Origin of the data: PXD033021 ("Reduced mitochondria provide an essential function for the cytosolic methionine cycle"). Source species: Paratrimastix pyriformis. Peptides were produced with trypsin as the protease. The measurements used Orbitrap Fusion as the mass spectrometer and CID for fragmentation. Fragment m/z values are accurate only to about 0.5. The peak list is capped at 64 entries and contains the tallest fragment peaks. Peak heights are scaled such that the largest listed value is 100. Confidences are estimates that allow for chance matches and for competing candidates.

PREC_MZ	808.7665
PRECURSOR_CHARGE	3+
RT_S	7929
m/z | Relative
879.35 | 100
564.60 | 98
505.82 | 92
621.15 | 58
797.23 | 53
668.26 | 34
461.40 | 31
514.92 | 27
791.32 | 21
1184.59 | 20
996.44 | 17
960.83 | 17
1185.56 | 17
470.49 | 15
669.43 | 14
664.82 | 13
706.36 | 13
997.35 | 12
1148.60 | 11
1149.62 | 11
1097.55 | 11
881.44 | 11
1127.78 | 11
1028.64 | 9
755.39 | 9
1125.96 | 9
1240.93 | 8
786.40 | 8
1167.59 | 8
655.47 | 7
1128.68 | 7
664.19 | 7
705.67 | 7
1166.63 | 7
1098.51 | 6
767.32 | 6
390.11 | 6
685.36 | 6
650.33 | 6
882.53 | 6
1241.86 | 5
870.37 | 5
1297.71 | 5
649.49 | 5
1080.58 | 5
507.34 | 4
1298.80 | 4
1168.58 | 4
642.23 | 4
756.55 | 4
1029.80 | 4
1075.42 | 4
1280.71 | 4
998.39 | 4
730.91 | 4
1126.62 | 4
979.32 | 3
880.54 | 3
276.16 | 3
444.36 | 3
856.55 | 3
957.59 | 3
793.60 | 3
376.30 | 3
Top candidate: [TMT6plex]-TLPTITTAVLSTDNVYDNTR, 99%
Modified residues: a TMT 6/10/11-plex tag on the N-terminus; Formula: C102[13C]4H175N26[15N]O37; Theoretical neutral mass: 2423.2747 Da; Backbone bonds with an ion: 16 of 19; From protein: Outer membrane protein (PAPYR_5865, A0ABQ8UGU1); Neutral mass: 2423.278 Da
Peak identities:
y2: 276.16
y3: 390.11
b2: 444.36
b8^2: 514.92
b9^2: 564.60
b10^2: 621.15
y11^2: 649.49
y5-H2O: 650.33
b11-H2O^2: 655.47
b11^2: 664.82
y5: 668.26
y5 M+1: 669.43
b5: 755.39
b5 M+1: 756.55
y6: 767.32
b6: 856.55
b15^2: 879.35
y7: 881.44
y7 M+1: 882.53
b7: 957.59
b16^2: 960.83
y8: 996.44
y8 M+1: 997.35
b8: 1028.64
b8 M+1: 1029.80
y9-NH3: 1080.58
y9: 1097.55
y9 M+1: 1098.51
b19^2: 1125.96
b9: 1127.78
b9 M+1: 1128.68
y10: 1184.59
y10 M+1: 1185.56
b10: 1240.93
b10 M+1: 1241.86
y11: 1297.71
y11 M+1: 1298.80